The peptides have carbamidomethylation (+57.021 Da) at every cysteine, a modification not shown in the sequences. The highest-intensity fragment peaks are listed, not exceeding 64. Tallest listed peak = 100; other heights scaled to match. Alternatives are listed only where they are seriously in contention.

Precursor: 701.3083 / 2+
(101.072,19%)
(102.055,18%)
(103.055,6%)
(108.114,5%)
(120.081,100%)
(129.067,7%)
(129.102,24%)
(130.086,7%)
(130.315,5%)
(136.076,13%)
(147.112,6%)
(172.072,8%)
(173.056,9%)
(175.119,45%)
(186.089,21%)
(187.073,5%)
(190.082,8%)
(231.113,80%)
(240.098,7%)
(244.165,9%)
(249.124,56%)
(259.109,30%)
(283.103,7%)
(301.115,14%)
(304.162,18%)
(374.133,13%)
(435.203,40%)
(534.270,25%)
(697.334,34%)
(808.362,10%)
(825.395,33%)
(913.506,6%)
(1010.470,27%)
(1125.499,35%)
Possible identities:
#1 EFDGQQYVMER (0.99)
Modified residues: none
Formula: C60H88N16O21S
Mass error: -0.7 ppm
Bonds covered: 8 of 10
From protein: CoA transferase subunit A (H16_A1331, Q0KC00)
Residues: 136-146
Species: Cupriavidus necator
Precursor neutral mass: 1400.602 Da
Stretches of unproven order: E1-F2, G4-Q5
Peak identities:
| m/z | ion |
|---|---|
| 101.072 | immonium Q |
| 102.055 | a1 |
| 120.081 | immonium F |
| 136.076 | immonium Y |
| 173.056 | int(DG) |
| 175.119 | y1 |
| 186.089 | int(GQ) |
| 249.124 | a2 |
| 259.109 | b2-H2O |
| 301.115 | int(DGQ) |
| 304.162 | y2 |
| 374.133 | b3-H2O |
| 435.203 | y3 |
| 534.270 | y4 |
| 697.334 | y5 |
| 808.362 | y6-NH3 |
| 825.395 | y6 |
| 1010.470 | y8 |
| 1125.499 | y9 |

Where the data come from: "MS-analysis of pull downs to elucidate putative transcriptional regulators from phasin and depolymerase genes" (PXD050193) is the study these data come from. The sample material stems from Cupriavidus necator H16. The sample: strain: Re2058/pCB113 (derived from H16); material: promoter pull-down eluate from crude protein extract; medium: mineral salts medium with canola oil and urea; treatment: promoter DNA pull-down. Digestion of the proteins employed trypsin. The experiment used Q Exactive HF as its mass spectrometer. Fragment m/z values are singly charged equivalents where a charge could be assigned, and as recorded otherwise.